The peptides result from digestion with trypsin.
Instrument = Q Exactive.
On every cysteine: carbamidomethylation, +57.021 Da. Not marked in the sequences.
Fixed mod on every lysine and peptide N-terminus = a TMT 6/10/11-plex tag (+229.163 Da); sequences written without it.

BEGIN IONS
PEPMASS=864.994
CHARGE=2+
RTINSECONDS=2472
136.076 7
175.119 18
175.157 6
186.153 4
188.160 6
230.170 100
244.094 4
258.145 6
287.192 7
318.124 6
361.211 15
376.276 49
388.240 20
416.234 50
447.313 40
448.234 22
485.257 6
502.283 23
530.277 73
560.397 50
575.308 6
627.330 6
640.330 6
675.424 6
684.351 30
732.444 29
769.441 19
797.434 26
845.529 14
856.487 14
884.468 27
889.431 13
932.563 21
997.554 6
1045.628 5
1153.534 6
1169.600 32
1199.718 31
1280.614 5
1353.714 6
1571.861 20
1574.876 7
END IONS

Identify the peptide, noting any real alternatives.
{"GENPGLSIGDIAK": "confident, 99%"}

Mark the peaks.
y1 (376.276), y2 (447.313), y3 (560.397), y4 (675.424), y5 (732.444), y6 (845.529), y7 (932.563), y10 (1199.718), b1 (287.192), b2 (416.234), b3 (530.277), b4 (627.330), b5 (684.351), b6 (797.434), b7 (884.468), b8 (997.554), b10 (1169.600), b12 (1353.714), a2 (388.240), a3 (502.283), a6 (769.441), parent-NH3 2+ (856.487), int(EN) (244.094), int(GLS) (258.145), cleaved tag (230.170)

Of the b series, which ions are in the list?
b1, b2, b3, b4, b5, b6, b7, b8, b10 and b12.

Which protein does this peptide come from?
High mobility group box 1b (hmgb1b, X1WFI9), residues 114 to 126.

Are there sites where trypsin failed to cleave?
No, none.